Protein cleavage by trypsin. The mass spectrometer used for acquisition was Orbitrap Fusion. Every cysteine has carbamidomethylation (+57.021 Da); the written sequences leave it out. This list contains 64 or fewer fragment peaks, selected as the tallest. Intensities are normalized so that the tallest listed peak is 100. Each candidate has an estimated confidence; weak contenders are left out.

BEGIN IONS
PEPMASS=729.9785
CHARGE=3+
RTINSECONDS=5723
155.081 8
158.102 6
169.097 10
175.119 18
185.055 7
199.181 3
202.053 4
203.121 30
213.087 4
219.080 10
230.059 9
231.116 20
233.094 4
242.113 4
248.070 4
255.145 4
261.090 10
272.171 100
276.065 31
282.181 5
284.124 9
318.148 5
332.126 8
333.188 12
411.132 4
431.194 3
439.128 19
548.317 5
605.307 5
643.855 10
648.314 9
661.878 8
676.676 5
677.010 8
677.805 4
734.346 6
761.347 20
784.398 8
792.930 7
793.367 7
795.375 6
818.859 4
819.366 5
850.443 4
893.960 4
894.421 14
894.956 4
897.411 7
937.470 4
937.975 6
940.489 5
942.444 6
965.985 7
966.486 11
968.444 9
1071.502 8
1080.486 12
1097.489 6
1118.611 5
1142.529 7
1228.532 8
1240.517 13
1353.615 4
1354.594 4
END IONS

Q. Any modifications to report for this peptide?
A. No, none.

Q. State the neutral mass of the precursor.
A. It comes to 2186.914 Da, via (m/z − 1.00728) × 3.

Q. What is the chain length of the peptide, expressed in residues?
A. 18 residues long.

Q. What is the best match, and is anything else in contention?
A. {"CDYLDPALCWTGCKDTGR": "99%"}

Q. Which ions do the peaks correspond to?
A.
175.119 y1
333.188 y3
793.367 y7
1080.486 y9
1240.517 y10
1353.615 y11
761.347 y13++
818.859 y14++
276.065 b2
439.128 b3
248.070 a2
411.132 a3
282.181 int PAL
284.124 int DPA
819.366 y14++ 13C

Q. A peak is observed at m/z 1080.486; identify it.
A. m/z 1080.486 corresponds to y9, i.e. the last 9 residues (WTGCKDTGR), charge 1+.

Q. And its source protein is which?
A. Aldehyde dehydrogenase, putative (SPO2608, Q5LQ87, Ruegeria pomeroyi), residues 418 to 435.